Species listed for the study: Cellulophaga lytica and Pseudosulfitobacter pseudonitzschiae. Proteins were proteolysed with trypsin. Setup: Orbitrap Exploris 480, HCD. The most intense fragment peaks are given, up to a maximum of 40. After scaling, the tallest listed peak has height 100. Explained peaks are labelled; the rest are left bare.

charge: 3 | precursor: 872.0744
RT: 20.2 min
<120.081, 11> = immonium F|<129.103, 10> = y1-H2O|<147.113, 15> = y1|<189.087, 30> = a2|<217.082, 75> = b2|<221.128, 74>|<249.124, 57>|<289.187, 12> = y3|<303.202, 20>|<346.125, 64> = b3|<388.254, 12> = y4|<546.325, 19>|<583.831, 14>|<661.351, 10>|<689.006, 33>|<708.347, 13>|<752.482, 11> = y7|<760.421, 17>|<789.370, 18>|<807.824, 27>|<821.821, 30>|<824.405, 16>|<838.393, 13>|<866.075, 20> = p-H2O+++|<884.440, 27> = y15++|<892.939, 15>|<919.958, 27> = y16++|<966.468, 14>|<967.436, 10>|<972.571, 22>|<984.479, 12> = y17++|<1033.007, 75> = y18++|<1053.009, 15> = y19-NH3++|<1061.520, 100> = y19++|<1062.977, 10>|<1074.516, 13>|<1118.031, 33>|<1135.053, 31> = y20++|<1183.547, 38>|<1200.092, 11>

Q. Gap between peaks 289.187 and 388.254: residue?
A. Measured gap 99.067 versus residue mass 99.068: a match to valine (V).

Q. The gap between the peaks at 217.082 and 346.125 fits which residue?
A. Gap of 129.043 observed, consistent with residue mass 129.043 for glutamate (E).

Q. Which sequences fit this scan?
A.
* SEEFGPEANDDELYEHHKVVAAK (confidence 99%)

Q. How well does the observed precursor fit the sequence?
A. The theoretical value, m/z 872.0734, yields a relative error of +1.2 ppm.

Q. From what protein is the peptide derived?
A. Pseudouridine synthase (Celly_0563, F0RAK5, Cellulophaga lytica), residues 2 to 24.